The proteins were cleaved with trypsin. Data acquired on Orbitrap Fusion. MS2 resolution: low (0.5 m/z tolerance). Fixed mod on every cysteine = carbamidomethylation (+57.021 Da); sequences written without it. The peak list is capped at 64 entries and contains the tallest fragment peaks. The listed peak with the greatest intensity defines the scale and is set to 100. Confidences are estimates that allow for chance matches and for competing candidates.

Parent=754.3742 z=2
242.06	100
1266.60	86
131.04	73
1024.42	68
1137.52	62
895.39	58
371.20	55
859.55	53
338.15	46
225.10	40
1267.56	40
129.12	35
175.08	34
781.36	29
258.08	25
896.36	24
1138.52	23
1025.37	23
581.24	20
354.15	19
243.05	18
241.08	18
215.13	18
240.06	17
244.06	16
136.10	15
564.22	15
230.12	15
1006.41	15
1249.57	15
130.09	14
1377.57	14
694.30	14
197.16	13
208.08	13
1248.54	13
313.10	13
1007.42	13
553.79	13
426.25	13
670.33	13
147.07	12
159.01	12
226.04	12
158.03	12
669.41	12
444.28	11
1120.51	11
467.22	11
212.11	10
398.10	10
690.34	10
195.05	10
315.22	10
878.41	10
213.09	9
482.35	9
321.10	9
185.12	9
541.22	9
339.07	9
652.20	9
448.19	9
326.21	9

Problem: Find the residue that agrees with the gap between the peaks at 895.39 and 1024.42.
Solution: Here the gap is 129.03, a match for glutamate (E) with its residue mass of 129.04.

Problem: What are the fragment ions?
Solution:
m/z 175.08: y1
m/z 338.15: y2
m/z 581.24: y4
m/z 694.30: y5
m/z 781.36: y6
m/z 895.39: y7
m/z 448.19: y7^2+
m/z 1024.42: y8
m/z 1137.52: y9
m/z 1266.60: y10
m/z 242.06: b2
m/z 371.20: b3
m/z 158.03: y1-NH3
m/z 321.10: y2-NH3
m/z 564.22: y4-NH3
m/z 878.41: y7-NH3
m/z 1006.41: y8-H2O
m/z 1120.51: y9-NH3
m/z 1248.54: y10-H2O
m/z 1249.57: y10-NH3
m/z 1377.57: y11-NH3
m/z 225.10: b2-NH3
m/z 354.15: b3-NH3
m/z 467.22: y3 or b4-NH3
m/z 136.10: imm Y
m/z 896.36: y7 isotope
m/z 1025.37: y8 isotope
m/z 1138.52: y9 isotope
m/z 1267.56: y10 isotope

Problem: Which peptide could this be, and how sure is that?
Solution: LQEIENSINEYR
Match confidence: 99%

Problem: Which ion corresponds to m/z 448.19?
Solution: The peak at m/z 448.19 belongs to y7^2+, i.e. the last 7 residues (NSINEYR), charge 2+.